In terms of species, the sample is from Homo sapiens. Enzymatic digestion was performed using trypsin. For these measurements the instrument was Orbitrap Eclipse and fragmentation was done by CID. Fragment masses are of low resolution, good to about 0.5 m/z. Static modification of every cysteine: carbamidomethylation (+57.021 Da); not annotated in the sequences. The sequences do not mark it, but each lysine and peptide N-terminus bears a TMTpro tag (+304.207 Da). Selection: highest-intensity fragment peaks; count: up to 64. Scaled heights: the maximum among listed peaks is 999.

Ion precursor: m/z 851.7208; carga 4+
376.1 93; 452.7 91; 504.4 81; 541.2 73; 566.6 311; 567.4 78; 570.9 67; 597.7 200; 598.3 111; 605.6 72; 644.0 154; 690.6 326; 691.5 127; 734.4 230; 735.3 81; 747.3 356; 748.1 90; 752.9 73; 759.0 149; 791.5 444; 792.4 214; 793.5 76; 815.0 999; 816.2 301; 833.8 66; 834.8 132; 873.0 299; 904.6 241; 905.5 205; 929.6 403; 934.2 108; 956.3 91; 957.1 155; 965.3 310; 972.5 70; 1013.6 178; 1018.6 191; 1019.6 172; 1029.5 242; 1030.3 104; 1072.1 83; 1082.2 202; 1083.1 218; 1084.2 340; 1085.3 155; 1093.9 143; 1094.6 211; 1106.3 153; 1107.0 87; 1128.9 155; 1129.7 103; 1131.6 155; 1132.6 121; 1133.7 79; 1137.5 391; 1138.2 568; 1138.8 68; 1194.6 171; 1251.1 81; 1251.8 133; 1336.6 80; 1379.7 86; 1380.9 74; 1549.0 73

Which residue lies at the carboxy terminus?
R = arginine.

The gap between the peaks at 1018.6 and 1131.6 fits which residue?
Difference 113.0, in line with leucine or isoleucine (L/I) (residue mass 113.1).

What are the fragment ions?
376.1  b1
504.4  b2
541.2  y7++
566.6  b8++
597.7  y8++
605.6  b3
690.6  y10++
734.4  b4
735.3  b4 iso1
747.3  y11++
791.5  b5
792.4  b5 iso1
873.0  y13++
904.6  b6
934.2  y23+++
972.5  b22+++
1018.6  b7
1029.5  y16++
1093.9  y17++
1106.3  b18++
1131.6  b8
1132.6  b8 iso1
1137.5  y18++
1251.1  y20++
1379.7  y10
1380.9  y10 iso1

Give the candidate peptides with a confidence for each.
AQTEGINISEEALNHLGEIGTKTTLR
Conf.: confident
Alternative assignments: none

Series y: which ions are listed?
y7, y8, y10, y11, y13, y16, y17, y18, y20 and y23.

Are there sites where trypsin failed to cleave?
1, located after K22.

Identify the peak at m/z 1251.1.
Peak m/z 1251.1 -> y20++: the last 20 residues (NISEEALNHLGEIGTKTTLR), charge 2+.